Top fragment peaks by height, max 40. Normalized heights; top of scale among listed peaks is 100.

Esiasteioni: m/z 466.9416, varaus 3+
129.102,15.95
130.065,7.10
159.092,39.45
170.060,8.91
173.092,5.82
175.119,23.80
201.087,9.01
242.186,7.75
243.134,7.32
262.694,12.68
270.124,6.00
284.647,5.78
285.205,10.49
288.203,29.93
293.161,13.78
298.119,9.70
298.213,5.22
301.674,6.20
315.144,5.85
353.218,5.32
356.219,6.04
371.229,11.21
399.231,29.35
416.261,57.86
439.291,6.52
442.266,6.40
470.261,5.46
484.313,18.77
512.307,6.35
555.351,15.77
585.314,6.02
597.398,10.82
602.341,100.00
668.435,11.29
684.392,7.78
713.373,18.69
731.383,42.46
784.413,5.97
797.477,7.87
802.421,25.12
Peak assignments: y1 (175.119); y2 (288.203); y3 (416.261); y4 (602.341); y4^2 (301.674); y5 (731.383); y6 (802.421); b2 (242.186); b3 (371.229); b4 (484.313); b5 (597.398); b6 (668.435); b7 (797.477); y3-NH3 (399.231); y4-NH3 (585.314); y4-NH3^2 (293.161); y5-H2O (713.373); y6-H2O (784.413); b3-H2O (353.218); int AE-CO (173.092); int AE (201.087); int EL (243.134); int LLA (298.213); int WQ (315.144); int ELL (356.219); W immonium (159.092)
Hits:
  LKELLAEWQLR, very high, 99%
Mods: none; Calculated monoisotopic mass: 1397.8031 Da; Precursor error: -0.1 ppm; Bond coverage: 9 of 10; Measured neutral mass: 1397.803 Da

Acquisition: Conditions of this sample: run type: standard. Fragmentation was carried out by HCD. No biological sample was used; the peptides were synthesised.